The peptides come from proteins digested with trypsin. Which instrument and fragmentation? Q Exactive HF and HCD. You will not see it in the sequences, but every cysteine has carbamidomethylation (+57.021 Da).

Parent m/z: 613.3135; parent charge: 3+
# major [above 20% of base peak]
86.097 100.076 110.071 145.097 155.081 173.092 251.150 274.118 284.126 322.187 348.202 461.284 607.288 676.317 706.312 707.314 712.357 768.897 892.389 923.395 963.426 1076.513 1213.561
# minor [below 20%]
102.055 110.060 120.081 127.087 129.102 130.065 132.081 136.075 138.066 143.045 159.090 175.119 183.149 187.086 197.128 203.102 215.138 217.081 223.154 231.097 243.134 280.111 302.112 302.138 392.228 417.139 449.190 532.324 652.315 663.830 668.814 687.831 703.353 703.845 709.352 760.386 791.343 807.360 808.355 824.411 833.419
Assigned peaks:
  86.097 Imm-L/I
  102.055 Imm-E
  110.071 Imm-H
  145.097 a_2
  155.081 b_2-H2O
  173.092 b_2
  175.119 y_1
  203.102 internal TE-CO
  215.138 internal EI-CO
  217.081 internal TD
  223.154 internal LH-CO
  231.097 internal TE
  243.134 internal EI
  251.150 internal LH
  284.126 b_3-H2O
  322.187 internal HIA
  348.202 internal PLH
  449.190 y_3
  461.284 internal IPLH
  532.324 internal PLHIA
  607.288 y_10²⁺
  663.830 y_11²⁺
  676.317 y_5
  703.353 y_12-H2O²⁺
  703.845 y_12-NH3²⁺
  712.357 y_12²⁺
  760.386 y_13-NH3²⁺
  768.897 y_13²⁺
  791.343 y_6
  824.411 y_14-H2O²⁺
  833.419 y_14²⁺
  892.389 y_7
  963.426 y_8
  1076.513 y_9
  1213.561 y_10
Putative peptide: ATEIPLHIATDNLNCR, probability 0.99
Modifications: only the fixed ones | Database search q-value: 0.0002